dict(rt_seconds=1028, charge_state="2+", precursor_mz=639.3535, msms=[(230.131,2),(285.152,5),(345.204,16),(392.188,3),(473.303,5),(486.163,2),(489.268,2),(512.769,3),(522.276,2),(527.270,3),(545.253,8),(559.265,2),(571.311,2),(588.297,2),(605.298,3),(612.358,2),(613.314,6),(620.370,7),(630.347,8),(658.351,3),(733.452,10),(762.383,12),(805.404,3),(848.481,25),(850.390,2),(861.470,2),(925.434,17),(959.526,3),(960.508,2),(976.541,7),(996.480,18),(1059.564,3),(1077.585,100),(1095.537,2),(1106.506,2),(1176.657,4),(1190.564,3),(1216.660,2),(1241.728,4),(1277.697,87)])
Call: TVTQDIFKPTK (prob. 99%)
Modified residues: none
Molecular formula: C58H96N14O18
Calculated mass: 1276.7027 Da
Matched intensity: 68%
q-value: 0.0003
Protein: Isocitrate dehydrogenase [NAD] subunit 1, mitochondrial (PDIGIT_LOCUS15233, A0A9W4UTF7)
Position in protein: 33-43
Peptide ends: one end was not made by the enzyme
Annotated peaks: y4+ (473.303); b5+ (545.253); y5+ (620.370); precursor-H2O++ (630.347); y6+ (733.452); b7+ (805.404); y7+ (848.481); y8-NH3+ (959.526); y8+ (976.541); y9-H2O+ (1059.564); y9+ (1077.585); y10+ (1176.657); precursor+ (1277.697)

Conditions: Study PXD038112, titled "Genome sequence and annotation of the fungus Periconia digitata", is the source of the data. Organism(s): Periconia digitata. Mycelium ground in liquid nitrogen, sequential Tris/NaCl/urea/guanidine extraction, reduction, alkylation, trypsin digestion, C18 cleanup; nanoUHPLC timsTOF Pro PASEF DDA, Aurora C18 column, 57 min gradient. Recorded for this sample: strain: Y3 (CNCM I-4278); material: mycelium. The protein sample was treated with trypsin for digestion. MS instrument: timsTOF Pro.